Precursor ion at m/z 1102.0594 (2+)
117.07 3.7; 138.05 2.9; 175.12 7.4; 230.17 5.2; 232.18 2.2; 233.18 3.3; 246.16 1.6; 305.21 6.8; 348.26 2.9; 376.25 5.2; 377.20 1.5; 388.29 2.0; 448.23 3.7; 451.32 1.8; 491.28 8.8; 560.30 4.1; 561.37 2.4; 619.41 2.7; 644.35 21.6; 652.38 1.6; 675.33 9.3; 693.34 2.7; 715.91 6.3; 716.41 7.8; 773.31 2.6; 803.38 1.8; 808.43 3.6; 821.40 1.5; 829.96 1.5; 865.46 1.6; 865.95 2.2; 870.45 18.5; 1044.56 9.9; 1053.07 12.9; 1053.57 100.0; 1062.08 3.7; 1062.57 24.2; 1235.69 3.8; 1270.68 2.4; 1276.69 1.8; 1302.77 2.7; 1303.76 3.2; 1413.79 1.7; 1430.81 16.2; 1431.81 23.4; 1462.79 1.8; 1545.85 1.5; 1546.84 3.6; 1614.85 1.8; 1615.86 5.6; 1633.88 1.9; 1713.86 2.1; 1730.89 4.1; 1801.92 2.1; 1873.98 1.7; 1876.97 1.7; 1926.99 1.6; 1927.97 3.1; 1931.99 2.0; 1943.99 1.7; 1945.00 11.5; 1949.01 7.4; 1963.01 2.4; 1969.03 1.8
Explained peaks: 175.12 is y(1) +R | 246.16 is y(2) +A | 377.20 is y(3) +M | 448.23 is y(4) +A | 644.35 is y(6) +PV | 870.45 is y(8) +PE | 1430.81 is y(11) +GAK[+304.2071] | 715.91 is y(11)^2 | 1545.85 is y(12) +D | 376.25 is b(1) +[+304.2071]-A | 491.28 is b(2) +D | 773.31 is b(4) +S[+79.9663]D | 1413.79 is y(11)-17 | 1614.85 is y(13)-98 | 560.30 is b(3)-98 | 675.33 is b(4)-98 | 803.38 is b(6)-98 | 1235.69 is b(7)-98 | 348.26 is a(1) | 1053.07 is parent-98^2 | 561.37 is GAK[+304.2071] internal | 305.21 is cleaved tag | 716.41 is y(11)^2 iso1 | 1431.81 is y(11) iso1
Likeliest peptide: [+304.2071]-ADS[+79.9663]DGAK[+304.2071]PEPVAMAR - 99%
Monoisotopic mass: 2202.1001 Da
Explained intensity: 42%
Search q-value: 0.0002
From protein: Hepatoma-derived growth factor-related protein 2 (HDGFL2, Q7Z4V5)
Position in protein: 238-252
Organism: Homo sapiens
Precursor neutral mass: 2202.104 Da
Residues whose order the peaks leave open: G5-K7, P8-E9, P10-V11

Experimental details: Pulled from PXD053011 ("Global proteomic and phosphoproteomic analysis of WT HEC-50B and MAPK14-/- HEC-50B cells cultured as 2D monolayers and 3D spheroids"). The sample was sourced from Homo sapiens. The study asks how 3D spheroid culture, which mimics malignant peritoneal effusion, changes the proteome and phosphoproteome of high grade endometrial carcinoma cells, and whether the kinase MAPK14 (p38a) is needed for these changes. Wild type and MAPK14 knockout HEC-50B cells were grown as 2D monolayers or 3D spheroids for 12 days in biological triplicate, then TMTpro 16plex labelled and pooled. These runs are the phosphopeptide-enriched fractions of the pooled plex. Sample details: strain: HEC-50B; material: cells; time: 12 days culture; extract: phosphopeptides (Fe-NTA enrichment); mixed conditions: wild type and MAPK14 knockout, 2D monolayer and 3D spheroid; fraction: 1. Digestion protease: trypsin. MS instrument: Orbitrap Exploris 480 | fragmentation: HCD.